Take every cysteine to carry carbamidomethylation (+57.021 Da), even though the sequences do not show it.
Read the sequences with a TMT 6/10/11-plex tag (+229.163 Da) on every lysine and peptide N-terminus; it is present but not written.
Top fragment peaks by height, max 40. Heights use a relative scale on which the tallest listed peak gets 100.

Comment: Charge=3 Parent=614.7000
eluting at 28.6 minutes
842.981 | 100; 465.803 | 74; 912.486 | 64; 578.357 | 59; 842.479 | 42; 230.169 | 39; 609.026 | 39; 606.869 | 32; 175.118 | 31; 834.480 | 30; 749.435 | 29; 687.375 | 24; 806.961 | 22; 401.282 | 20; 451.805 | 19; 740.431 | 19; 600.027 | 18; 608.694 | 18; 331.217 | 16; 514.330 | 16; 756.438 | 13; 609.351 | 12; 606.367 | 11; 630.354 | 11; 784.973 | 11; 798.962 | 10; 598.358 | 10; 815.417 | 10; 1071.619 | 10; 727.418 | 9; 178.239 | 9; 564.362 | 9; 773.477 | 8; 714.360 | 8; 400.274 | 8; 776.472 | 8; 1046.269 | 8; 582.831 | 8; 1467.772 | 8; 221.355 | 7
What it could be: {"TLKEPQGPSTVAR": "99%"}
Chemical formula: C75[13C]8H142N20[15N]2O24 | Calculated mass: 1841.0776 Da | Precursor error: +0.3 ppm | Matched intensity: 62% | Cleavages seen: 9 of 12 | Taxon: Felis catus | Observed mass: 1841.078 Da
Fragment assignments: y1 175.118, cleaved tag 230.169, b1 331.217, b3++ 401.282, b4++ 465.803, b5++ 514.330, b6++ 578.357, b7-NH3++ 598.358, b7++ 606.869, p-H2O+++ 608.694, p-NH3+++ 609.026, y6 630.354, y7 687.375, b10-H2O++ 740.431, b10++ 749.435, y12++ 756.438, b11++ 798.962, b12++ 834.480, y9 912.486

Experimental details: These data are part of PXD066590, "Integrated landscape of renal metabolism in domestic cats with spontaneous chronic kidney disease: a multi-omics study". The material is from Felis catus. Proteins were digested with trypsin. Data were collected on Orbitrap Fusion Lumos.